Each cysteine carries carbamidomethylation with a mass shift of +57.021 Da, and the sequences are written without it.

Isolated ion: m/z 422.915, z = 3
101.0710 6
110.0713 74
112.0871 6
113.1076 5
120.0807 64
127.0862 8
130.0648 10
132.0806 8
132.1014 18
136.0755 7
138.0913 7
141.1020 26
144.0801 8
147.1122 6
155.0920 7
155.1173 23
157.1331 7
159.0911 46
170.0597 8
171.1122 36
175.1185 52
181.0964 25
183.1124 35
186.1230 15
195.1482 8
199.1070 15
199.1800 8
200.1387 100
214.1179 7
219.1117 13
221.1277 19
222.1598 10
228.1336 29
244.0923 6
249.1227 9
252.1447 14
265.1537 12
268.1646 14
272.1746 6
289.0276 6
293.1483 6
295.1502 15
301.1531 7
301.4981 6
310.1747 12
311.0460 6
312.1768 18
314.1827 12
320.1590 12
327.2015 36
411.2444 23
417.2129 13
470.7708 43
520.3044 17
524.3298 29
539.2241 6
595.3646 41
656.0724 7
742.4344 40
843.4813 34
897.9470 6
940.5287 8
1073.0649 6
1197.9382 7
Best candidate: NLVPTFALVHR
Estimated probability: 99%
Next best: none close
PTMs: none
Intensity explained: 67%
Protein: Sodium/potassium-transporting ATPase subunit alpha (bma-eat-6, A0A0K0J331)
Neutral mass: 1265.723 Da
Matched peaks:
101.0710 6 ?
110.0713 74 Imm-H
112.0871 6 Imm-R-17
113.1076 5 ?
120.0807 64 Imm-F
127.0862 8 ?
130.0648 10 ?
132.0806 8 ?
132.1014 18 ?
136.0755 7 ?
138.0913 7 ?
141.1020 26 ?
144.0801 8 ?
147.1122 6 ?
155.0920 7 ?
155.1173 23 ?
157.1331 7 ?
159.0911 46 ?
170.0597 8 ?
171.1122 36 int(PT-28)
175.1185 52 y(1)
181.0964 25 int(PT-18)
183.1124 35 ?
186.1230 15 ?
195.1482 8 ?
199.1070 15 int(PT)
199.1800 8 ?
200.1387 100 a(2)
214.1179 7 ?
219.1117 13 int(FA)
221.1277 19 int(TF-28)
222.1598 10 ?
228.1336 29 b(2)
244.0923 6 ?
249.1227 9 int(TF)
252.1447 14 ?
265.1537 12 ?
268.1646 14 ?
272.1746 6 ?
289.0276 6 ?
293.1483 6 ?
295.1502 15 y(2)-17
301.1531 7 ?
301.4981 6 ?
310.1747 12 b(3)-17
311.0460 6 ?
312.1768 18 y(2)
314.1827 12 y(8)^3
320.1590 12 int(TFA)
327.2015 36 b(3)
411.2444 23 y(3)
417.2129 13 int(PTFA)
470.7708 43 y(8)^2
520.3044 17 y(9)^2
524.3298 29 y(4)
539.2241 6 ?
595.3646 41 y(5)
656.0724 7 ?
742.4344 40 y(6)
843.4813 34 y(7)
897.9470 6 ?
940.5287 8 y(8)
1073.0649 6 ?
1197.9382 7 ?

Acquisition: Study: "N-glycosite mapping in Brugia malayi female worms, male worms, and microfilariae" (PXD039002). Sample from Brugia malayi. The sample: material: microfilariae; time: microfilariae; treatment: PNGase F deglycosylation in 18O water; extract: total tryptic peptides (no enrichment). Protease: trypsin. Fragment spectra were generated by HCD and measured on Q Exactive.